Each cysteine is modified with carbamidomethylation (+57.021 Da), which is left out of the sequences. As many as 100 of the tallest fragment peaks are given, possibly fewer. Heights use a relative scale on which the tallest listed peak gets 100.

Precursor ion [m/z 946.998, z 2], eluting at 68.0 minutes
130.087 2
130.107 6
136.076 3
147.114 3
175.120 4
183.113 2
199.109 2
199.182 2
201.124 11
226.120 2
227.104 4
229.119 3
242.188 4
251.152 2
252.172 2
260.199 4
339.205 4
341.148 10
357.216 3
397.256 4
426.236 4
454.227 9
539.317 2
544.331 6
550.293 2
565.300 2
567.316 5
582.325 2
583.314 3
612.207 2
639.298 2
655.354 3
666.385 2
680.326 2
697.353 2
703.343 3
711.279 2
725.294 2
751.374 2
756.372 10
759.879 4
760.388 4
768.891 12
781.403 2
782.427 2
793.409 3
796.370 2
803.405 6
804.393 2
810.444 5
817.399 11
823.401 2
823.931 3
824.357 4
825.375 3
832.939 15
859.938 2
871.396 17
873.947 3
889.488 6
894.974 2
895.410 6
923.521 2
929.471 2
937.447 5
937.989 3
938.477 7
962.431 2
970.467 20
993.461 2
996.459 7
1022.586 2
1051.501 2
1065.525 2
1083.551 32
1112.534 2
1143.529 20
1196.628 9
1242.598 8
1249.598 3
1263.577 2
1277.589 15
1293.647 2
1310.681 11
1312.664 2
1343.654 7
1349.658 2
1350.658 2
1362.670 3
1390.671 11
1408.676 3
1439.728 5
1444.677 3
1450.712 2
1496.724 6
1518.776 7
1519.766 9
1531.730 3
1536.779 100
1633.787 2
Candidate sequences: {"DLKPENILVDN(-nh3)DFHIK": "moderate, 75%", "something unlisted": "very weak, 25%"}
Peak assignments:
- 1536.779: y13
- 1083.551: y9
- 970.467: y8
- 871.396: y7
- 832.939: y14^2
- 768.891: y13^2
- 817.399: b14^2
- 1310.681: y11
- 201.124: a2
- 341.148: internal-PEN
- 756.372: y6
- 1519.766: y13-NH3
- 1196.628: y10
- 938.477: precursor-NH3^2
- 1518.776: y13-H2O
- 544.331: y4
- 889.488: y15^2
- 1496.724: b13
- 1439.728: y12
- 810.444: b7
- 567.316: internal-PENIL
- 260.199: y2
- 339.205: b3-H2O
- 760.388: y13-NH3^2
- 397.256: y3
- 227.104: internal-PE
- 242.188: y2-H2O
- 759.879: y13-H2O^2
- 229.119: b2
- 357.216: b3
- 147.114: y1
- 873.947: b15^2
- 793.409: b7-NH3
- 583.314: b5
- 823.931: y14-H2O^2
- 937.989: precursor-H2O^2
- 1065.525: y9-H2O
- 1350.658: b12 isotope
- 923.521: b8
- 1022.586: b9
- 1349.658: b12
- 680.326: b6-NH3
- 666.385: internal-PENILV
- 1293.647: y11-NH3
- 1633.787: b14
- 251.152: internal-HI
- 565.300: b5-H2O
- 697.353: b6
- 130.087: y1-NH3
- 199.109: internal-PE-CO

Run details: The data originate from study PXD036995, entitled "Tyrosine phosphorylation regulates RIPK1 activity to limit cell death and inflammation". The sample was sourced from Homo sapiens. Anti-Flag immunoprecipitation of overexpressed Flag-RIPK1 from HEK293T cells, SDS-PAGE, gel band excision, reduction/alkylation, in-gel trypsin digestion; nanoLC (EASY-nLC 1000, C18, 60 min) on Orbitrap Fusion, data-dependent acquisition. Conditions of this sample: strain: HEK293T; material: cells; genotype: overexpression of Flag-tagged human RIPK1; treatment: anti-Flag pull-down of Flag-RIPK1; extract: anti-Flag immunoprecipitate, in-gel tryptic digest. For digestion, trypsin was used. MS2 spectra: HCD, acquired on Orbitrap Fusion.